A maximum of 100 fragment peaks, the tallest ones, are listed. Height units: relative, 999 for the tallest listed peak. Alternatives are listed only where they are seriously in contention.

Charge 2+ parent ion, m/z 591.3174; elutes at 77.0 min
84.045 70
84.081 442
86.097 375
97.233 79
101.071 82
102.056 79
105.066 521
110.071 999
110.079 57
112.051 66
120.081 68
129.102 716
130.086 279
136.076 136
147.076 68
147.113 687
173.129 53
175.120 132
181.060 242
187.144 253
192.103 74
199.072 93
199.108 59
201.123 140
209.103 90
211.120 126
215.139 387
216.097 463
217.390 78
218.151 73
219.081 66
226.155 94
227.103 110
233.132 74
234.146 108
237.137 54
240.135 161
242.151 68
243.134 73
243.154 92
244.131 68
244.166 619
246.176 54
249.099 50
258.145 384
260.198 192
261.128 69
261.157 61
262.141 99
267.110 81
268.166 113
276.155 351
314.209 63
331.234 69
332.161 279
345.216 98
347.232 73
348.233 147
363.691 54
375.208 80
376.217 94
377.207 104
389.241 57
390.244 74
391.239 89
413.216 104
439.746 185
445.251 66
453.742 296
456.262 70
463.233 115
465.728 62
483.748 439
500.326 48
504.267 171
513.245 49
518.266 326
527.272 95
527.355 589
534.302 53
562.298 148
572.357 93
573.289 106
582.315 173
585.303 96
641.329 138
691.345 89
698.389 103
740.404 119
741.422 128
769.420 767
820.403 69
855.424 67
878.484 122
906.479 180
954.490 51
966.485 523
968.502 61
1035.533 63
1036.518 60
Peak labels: y1 +K 147.11, y2 +E 276.16, y3 +H 413.22, y6^2 +ELA 363.69, y7 +E 855.42, y8 +V 954.49, b4 456.26, b5 +E 585.30, b6 +L 698.39, b7 +A 769.42, b8 +H 906.48, b8^2 453.74, b9 +E 1035.53, b9^2 518.27, y1-H2O 129.10, y1-NH3 130.09, y2-H2O 258.15, b2-NH3 211.12, a7 741.42, a8 878.48, precursor-H2O^2 582.32, E-H2O immonium 84.05, K-NH3 immonium 84.08, L/I immonium 86.10, E immonium 102.06, H immonium 110.07
First choice: ARVEELAHEK
Estimated confidence: secure, 99%
Other candidates: none
Molecular formula: C50H84N16O17
Calculated monoisotopic mass: 1180.6200 Da
Precursor mass error: +0.2 ppm
Matched intensity: 42%
Cleavages seen: 8 of 9
Protein: Uncharacterized protein LOC321113 (neff1, Q7SZP4)
Position in protein: 154-163
Species: Danio rerio
Residues the ladder does not order: A1-R2

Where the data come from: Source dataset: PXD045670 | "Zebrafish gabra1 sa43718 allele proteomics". Source organism: Danio rerio. Recorded for this sample: material: whole brain homogenate. The protein sample was treated with trypsin for digestion. Instrument = Q Exactive.